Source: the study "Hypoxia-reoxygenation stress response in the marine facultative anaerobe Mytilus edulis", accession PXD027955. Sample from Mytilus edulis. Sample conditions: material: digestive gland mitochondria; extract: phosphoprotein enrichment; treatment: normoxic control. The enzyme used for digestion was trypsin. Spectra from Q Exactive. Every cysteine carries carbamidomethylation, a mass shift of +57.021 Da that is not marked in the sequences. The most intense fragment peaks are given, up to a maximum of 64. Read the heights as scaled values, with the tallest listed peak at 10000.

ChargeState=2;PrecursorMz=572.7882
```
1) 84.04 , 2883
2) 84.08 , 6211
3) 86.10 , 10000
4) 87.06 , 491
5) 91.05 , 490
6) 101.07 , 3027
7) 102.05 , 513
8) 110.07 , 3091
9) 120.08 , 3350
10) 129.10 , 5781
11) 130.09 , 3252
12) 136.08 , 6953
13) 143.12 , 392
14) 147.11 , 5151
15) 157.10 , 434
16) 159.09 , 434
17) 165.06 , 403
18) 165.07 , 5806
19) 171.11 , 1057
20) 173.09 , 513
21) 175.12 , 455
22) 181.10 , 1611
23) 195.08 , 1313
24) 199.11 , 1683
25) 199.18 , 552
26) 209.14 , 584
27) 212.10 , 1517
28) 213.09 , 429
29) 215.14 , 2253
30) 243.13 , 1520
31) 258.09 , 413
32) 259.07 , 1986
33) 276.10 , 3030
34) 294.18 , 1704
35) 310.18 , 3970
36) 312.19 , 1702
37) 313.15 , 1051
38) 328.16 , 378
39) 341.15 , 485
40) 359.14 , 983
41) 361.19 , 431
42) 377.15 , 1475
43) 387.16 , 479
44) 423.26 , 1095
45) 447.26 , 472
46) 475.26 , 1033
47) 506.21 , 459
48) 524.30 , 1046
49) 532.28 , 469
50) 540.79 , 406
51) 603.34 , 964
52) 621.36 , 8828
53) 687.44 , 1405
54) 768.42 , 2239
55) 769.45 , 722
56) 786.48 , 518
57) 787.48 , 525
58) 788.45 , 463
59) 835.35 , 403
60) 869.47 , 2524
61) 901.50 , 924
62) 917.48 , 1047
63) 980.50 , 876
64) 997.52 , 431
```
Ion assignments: 86.10 Imm-L/I | 621.36 y5 | 136.08 Imm-Y | 84.08 Imm-K-NH3 | 129.10 y1-H2O | 147.11 y1 | 310.18 y2 | 120.08 Imm-F | 130.09 y1-NH3 | 276.10 b2 | 101.07 Imm-Q | 84.04 Imm-Q-NH3 | 869.47 y7 | 215.14 internal TL | 768.42 y6 | 259.07 b2-NH3 | 294.18 internal PTL-H2O | 312.19 internal PTL | 199.11 internal PT | 181.10 internal PT-H2O | 212.10 b2-CH4SO | 377.15 b3 | 423.26 y3 | 171.11 internal PT-CO | 313.15 b3-CH4SO | 524.30 y4 | 475.26 internal PTLY | 359.14 b3-H2O | 603.34 y5-H2O | 980.50 y8-NH3 | 506.21 b4-H2O | 258.09 b2-H2O | 540.79 parent-CH4SO++
Top candidate: M[Oxidation]QTFPTLYK - confident, 99%
Modified residues: oxidation on M1
Molecular formula: C53H81N11O15S
Explained intensity: 77%
Cleavages seen: 7 of 8
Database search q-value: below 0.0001
Measured neutral mass: 1143.562 Da
Residues whose order the peaks leave open: M1-Q2